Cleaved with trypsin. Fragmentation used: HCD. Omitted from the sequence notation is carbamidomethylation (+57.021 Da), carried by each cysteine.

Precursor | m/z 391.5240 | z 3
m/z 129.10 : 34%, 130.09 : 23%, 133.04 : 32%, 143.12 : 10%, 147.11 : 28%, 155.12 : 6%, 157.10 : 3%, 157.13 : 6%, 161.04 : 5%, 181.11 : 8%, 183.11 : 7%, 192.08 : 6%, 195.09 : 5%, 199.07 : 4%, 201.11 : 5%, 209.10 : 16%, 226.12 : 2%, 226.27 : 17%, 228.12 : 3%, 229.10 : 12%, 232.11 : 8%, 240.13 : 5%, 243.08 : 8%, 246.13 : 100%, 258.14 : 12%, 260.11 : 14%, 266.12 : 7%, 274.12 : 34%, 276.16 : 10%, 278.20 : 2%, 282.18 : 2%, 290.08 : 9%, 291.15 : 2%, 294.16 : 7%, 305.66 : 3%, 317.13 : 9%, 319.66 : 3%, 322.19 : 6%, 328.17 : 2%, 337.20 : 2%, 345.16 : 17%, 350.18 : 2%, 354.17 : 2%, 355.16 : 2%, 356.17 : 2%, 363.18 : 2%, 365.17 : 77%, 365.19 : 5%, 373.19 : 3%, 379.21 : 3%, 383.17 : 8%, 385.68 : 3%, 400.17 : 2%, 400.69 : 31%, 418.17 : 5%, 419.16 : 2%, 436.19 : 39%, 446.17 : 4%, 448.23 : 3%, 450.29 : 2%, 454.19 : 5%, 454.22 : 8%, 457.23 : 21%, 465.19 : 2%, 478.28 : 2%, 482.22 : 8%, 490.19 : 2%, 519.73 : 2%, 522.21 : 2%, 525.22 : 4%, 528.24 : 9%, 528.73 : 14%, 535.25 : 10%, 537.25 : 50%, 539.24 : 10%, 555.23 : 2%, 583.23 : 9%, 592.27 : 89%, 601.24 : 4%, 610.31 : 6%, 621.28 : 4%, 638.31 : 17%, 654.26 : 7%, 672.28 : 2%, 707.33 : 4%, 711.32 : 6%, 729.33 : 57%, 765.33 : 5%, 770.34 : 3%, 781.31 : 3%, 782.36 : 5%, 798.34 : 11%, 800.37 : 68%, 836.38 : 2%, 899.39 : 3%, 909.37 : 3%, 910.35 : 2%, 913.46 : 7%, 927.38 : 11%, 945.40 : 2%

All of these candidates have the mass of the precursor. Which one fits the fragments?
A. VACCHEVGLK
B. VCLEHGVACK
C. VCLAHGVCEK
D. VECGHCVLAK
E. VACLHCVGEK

Answer: C
For the b and y ions, the match counts are 2 for A, 8 for B, 17 for C, 4 for D and 7 for E.

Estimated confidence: 99%
Peak identities: 129.10 y1-H2O; 130.09 y1-NH3; 133.04 immonium C(cam); 147.11 y1; 157.10 internal-GV; 181.11 internal-AH-CO; 195.09 internal-HG; 209.10 internal-AH; 232.11 a2; 246.13 internal-CL-CO; 258.14 y2-H2O; 260.11 b2; 266.12 internal-AHG; 274.12 internal-CL; 276.16 y2; 290.08 internal-CE; 291.15 b5^2; 294.16 internal-HGV; 317.13 internal-GVC; 319.66 b6^2; 322.19 internal-LAH; 345.16 internal-CLA; 356.17 y6-H2O^2; 365.17 y6^2; 365.19 internal-AHGV; 373.19 b3; 379.21 internal-LAHG; 400.69 y7^2; 418.17 y3-H2O; 419.16 y3-NH3; 436.19 y3; 446.17 internal-GVCE; 448.23 y8-H2O^2; 454.19 internal-HGVC; 457.23 y8^2; 482.22 internal-CLAH; 528.24 y9-H2O^2; 528.73 y9-NH3^2; 535.25 y4; 537.25 y9^2; 592.27 y5; 610.31 a6; 638.31 b6; 711.32 y6-H2O; 729.33 y6; 782.36 y7-H2O; 800.37 y7; 913.46 y8